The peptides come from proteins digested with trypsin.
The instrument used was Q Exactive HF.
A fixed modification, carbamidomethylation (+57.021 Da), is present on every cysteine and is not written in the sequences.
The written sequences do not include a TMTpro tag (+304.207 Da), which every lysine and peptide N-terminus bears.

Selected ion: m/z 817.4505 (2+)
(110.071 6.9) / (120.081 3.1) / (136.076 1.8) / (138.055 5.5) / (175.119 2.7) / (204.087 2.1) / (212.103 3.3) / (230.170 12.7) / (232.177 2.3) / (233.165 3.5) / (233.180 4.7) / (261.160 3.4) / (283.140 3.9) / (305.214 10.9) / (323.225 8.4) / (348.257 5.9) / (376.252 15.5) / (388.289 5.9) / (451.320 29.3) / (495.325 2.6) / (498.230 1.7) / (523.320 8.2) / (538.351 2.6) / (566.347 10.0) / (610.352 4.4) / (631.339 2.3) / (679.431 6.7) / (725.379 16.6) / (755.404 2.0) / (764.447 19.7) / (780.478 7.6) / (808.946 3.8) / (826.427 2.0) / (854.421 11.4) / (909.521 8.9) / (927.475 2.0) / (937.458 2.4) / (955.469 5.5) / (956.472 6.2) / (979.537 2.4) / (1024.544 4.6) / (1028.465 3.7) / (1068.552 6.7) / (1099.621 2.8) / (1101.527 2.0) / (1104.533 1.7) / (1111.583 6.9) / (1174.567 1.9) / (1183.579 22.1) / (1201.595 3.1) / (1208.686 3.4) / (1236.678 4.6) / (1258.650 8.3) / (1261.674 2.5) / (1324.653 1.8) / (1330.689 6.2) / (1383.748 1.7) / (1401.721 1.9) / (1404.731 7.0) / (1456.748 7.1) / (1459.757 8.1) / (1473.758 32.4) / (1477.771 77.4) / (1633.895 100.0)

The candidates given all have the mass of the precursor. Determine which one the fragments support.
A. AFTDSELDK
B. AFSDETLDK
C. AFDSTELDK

(B)
b and y ions matched to peaks: 11 for A, 16 for B and 13 for C.

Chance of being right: 0.99
Fragment matches: 120.08 [imm F]; 305.21 [cleaved tag]; 348.26 [a1]; 376.25 [b1]; 451.32 [y1]; 495.33 [a2]; 523.32 [b2]; 566.35 [y2]; 610.35 [b3]; 679.43 [y3]; 725.38 [b4]; 780.48 [y4]; 826.43 [a5]; 854.42 [b5]; 909.52 [y5]; 927.48 [a6]; 937.46 [b6-18]; 955.47 [b6]; 956.47 [b6 iso1]; 1024.54 [y6]; 1068.55 [b7]; 1111.58 [y7]; 1183.58 [b8]; 1258.65 [y8]; 1633.90 [precursor]